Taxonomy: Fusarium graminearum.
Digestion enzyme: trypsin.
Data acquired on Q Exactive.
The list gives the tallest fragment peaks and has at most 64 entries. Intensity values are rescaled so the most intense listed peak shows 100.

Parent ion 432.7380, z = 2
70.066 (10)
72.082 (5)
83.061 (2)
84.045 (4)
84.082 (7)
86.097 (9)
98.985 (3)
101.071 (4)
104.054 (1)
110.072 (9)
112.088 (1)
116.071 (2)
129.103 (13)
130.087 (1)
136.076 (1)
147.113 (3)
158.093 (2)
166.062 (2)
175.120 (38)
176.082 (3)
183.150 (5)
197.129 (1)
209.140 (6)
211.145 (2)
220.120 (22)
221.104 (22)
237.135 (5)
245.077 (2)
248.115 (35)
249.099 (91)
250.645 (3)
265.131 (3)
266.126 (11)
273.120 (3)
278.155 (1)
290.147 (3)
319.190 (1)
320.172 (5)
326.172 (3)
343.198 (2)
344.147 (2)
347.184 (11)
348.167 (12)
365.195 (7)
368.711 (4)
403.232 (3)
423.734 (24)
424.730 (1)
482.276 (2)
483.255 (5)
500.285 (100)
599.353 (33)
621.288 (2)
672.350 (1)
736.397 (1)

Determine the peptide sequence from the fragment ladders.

The uncharged mass of the precursor at m/z 432.7380 (2+) is 863.461 Da.

y ions in order from the C-terminus, measured from water plus a proton (19.018):
y1 175.120: +156.102 = R
y2 290.147: +115.027 = D
y3 403.232: +113.085 = L/I
y4 500.285: +97.053 = P
y5 599.353: +99.068 = V
The last y ion falls 265.12 short of MH+, which corresponds to perhaps H + Q (order unknown)

b series from the N-terminal end, starting value H+ (1.007):
b2 266.126: +265.119 = perhaps H + Q (order unknown)
b3 365.195: +99.069 = V

Together the steps give <gap 265.119>VPLDR, with each open stretch written as its mass. I and L are not distinguished.

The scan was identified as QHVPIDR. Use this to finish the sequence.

The gap of 265.119 is QH, calculated 265.117.
Peptide mass: 863.461 Da (calculated).

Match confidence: confident, 99%
Marked peaks:
70.07	imm. P
72.08	imm. V
84.05	imm. Q-NH3
86.10	imm. L/I
101.07	a1+
110.07	imm. H
112.09	imm. R-NH3
158.09	y1-NH3+
175.12	y1+
183.15	internal PI-CO
197.13	internal VP
209.14	internal HV-CO
211.15	internal PI
237.14	internal HV
248.12	b2-H2O+
249.10	b2-NH3+
250.65	y4++
266.13	b2+
273.12	y2-NH3+
290.15	y2+
326.17	internal PID
347.18	b3-H2O+
348.17	b3-NH3+
365.20	b3+
368.71	y6++
403.23	y3+
423.73	precursor-H2O++
482.28	y4-H2O+
483.26	y4-NH3+
500.29	y4+
599.35	y5+
672.35	b6-H2O+